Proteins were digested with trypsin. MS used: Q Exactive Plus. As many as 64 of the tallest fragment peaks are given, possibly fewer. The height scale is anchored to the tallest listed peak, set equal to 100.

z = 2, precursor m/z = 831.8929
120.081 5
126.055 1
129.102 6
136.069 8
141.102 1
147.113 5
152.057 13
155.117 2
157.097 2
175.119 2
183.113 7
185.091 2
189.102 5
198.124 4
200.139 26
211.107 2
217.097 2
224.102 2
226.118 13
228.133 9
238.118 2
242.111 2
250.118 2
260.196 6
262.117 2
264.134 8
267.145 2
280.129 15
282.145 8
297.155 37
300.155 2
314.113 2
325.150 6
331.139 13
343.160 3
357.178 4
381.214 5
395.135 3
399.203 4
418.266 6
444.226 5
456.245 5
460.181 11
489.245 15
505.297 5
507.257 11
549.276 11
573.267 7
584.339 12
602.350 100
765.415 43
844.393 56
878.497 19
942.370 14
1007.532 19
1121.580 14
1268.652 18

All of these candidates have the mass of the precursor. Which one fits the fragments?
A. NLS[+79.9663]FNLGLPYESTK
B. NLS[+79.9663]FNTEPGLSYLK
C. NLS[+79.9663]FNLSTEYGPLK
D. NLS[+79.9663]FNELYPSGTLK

Which one? D, NLS[+79.9663]FNELYPSGTLK. b and y ions matched to peaks: 6 for A, 7 for B, 7 for C and 12 for D.

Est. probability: 99%
Fragment ions: 602.350 -> y6, 765.415 -> y7, 297.155 -> b3-H3PO4, 200.139 -> a2, 878.497 -> y8, 1007.532 -> y9, 1268.652 -> y11, 1121.580 -> y10, 584.339 -> y6-H2O, 228.133 -> b2, 129.102 -> y1-H2O, 418.266 -> y4, 260.196 -> y2, 505.297 -> y5, 456.245 -> int(PSGTL), 120.081 -> immonium F, 147.113 -> y1, 444.226 -> b4-H3PO4, 357.178 -> int(NEL), 395.135 -> b3, 343.160 -> int(PSGT), 211.107 -> b2-NH3, 224.102 -> int(PSG-H2O), 262.117 -> int(FN), 185.091 -> int(PS), 242.111 -> int(PSG), 157.097 -> int(PS-CO)